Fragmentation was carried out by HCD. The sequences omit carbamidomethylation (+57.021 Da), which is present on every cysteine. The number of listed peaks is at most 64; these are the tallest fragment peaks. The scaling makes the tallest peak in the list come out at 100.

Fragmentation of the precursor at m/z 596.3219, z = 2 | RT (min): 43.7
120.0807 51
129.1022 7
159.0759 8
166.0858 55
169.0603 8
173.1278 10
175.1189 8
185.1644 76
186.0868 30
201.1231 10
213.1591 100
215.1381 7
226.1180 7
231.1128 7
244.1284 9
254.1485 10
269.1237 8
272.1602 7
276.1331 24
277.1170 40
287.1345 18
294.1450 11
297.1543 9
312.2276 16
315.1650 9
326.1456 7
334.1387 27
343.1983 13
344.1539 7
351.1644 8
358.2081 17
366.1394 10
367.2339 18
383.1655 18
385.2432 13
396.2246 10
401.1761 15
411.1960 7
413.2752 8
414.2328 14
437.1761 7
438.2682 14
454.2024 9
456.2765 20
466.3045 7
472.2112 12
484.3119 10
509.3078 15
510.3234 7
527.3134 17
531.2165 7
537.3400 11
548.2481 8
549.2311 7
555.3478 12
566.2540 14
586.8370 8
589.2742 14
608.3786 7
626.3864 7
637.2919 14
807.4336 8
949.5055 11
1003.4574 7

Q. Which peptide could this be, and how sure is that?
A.
  VLVTAAAGGTGQF (high, 99%)

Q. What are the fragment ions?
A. y1 (166.09), y2 (294.15), y3 (351.16), y6 (566.25), y7 (637.29), b2 (213.16), b3 (312.23), b4 (413.28), b5 (484.31), b6 (555.35), b7 (626.39), y2-H2O (276.13), y2-NH3 (277.12), y3-NH3 (334.14), y6-H2O (548.25), y6-NH3 (549.23), b5-H2O (466.30), b6-H2O (537.34), b7-H2O (608.38), a2 (185.16), int(GT) (159.08), int(VT-CO) (173.13), int(GQ) (186.09), int(VT) (201.12), int(TAA-H2O) (226.12), int(TAA) (244.13), int(VTA-H2O) (254.15), int(TGQ-H2O) (269.12), int(VTA) (272.16), int(TGQ) (287.13), int(TAAA) (315.17), int(VTAA) (343.20), int(GTGQ) (344.15), int(LVTA) (385.24), Imm-F (120.08)

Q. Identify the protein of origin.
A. Prostaglandin reductase 3 (PTGR3, Q8N4Q0), residues 176 to 188.